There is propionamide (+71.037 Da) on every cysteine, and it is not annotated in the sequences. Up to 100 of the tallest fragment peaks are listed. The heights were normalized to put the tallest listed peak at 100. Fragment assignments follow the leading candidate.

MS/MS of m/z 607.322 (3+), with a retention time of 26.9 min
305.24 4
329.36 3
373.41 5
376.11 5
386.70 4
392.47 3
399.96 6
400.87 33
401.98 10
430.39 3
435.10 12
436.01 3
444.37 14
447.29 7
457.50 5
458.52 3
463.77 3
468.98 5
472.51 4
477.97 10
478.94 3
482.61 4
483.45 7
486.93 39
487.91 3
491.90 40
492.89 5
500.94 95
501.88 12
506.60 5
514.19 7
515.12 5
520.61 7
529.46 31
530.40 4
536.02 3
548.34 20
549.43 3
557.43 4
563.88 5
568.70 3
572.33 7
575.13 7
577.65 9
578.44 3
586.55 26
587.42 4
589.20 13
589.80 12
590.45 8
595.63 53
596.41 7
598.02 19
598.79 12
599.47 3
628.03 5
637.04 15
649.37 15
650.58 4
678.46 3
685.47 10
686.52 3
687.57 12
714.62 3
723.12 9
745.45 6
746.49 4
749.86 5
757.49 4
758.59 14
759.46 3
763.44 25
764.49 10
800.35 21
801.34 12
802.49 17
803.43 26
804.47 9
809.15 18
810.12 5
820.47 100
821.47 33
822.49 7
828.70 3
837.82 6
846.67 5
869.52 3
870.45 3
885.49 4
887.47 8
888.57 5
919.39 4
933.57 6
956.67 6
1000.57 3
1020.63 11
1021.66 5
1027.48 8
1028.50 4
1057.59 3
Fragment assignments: {"y3": 305.24, "y5": 447.29, "y6": 548.34, "y7": 649.37, "y8": 763.44, "y9": 820.47, "y10": 933.57, "y11": 1020.63, "b5": 572.33, "b6": 685.47, "b7": 800.35, "b7++": 400.87, "b8": 887.47, "b8++": 444.37, "b9": 1000.57, "b9++": 500.94, "b10": 1057.59, "b10++": 529.46, "b11++": 586.55, "b12++": 637.04, "b13++": 687.57, "b14++": 723.12, "b15++": 758.59, "b16++": 809.15, "y8-H2O": 745.45, "y9-NH3": 803.43, "b8-H2O": 869.52, "b8-NH3": 870.45, "b9-H2O++": 491.90, "y6 iso1": 549.43, "b6 iso1": 686.52, "y8 iso1": 764.49, "b7 iso1": 801.34, "y9-NH3 iso1": 804.47, "y9 iso1": 821.47, "b8 iso1": 888.57, "y11 iso1": 1021.66}
Best hit: KRTDALDSLGNTTAATGK, 99%
Mods: none
Molecular formula: C74H130N24O29
Matched intensity: 59%
Residues whose order the peaks leave open: K1-A5, G17-K18

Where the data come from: Differential ultracentrifugation (10 000 S and 100 S), protein extraction, SDS-PAGE with 10 slices per lane, in-gel trypsin digestion, C18 ZipTip cleanup, Easy-nLC II nano-HPLC with LTQ Orbitrap Velos MS/MS. Experimental condition: run type: fraction series; organism: Methanosaeta and Candidatus Velamenicoccus archaeovorus (enrichment culture); material: cells; medium: methanogenic medium with limonene as carbon source; extract: 10 000 S pellet (10kS cells); fraction: gel slice 02. The peptides result from digestion with trypsin. Spectra were recorded on LTQ Orbitrap Velos using CID fragmentation. Fragment masses are of low resolution, good to about 0.5 m/z.